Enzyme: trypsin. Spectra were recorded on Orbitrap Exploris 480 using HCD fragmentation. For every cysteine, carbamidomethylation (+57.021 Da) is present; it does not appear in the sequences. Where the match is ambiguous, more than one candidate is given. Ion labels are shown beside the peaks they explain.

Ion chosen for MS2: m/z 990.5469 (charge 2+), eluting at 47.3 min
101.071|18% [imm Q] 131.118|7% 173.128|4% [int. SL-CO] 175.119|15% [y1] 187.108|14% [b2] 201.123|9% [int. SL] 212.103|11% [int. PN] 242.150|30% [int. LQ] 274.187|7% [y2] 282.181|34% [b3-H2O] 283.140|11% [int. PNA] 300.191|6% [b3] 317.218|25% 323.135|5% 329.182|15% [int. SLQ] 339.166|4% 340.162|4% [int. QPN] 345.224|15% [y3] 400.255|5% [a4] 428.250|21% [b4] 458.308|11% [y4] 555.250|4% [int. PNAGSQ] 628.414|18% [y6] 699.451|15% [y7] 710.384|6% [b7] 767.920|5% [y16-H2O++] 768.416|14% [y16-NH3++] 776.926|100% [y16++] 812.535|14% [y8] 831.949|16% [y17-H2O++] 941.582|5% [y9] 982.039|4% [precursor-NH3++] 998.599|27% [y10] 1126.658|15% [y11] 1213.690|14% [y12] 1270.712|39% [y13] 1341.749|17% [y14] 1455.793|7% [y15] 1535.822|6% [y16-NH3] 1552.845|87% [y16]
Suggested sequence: VSLQPNAGSQGELAGLLAVR 0.80 / VSIQPNAGSQGELAGLLAVR 0.20
Leucine and isoleucine cannot be told apart here.
Observed mass: 1979.079 Da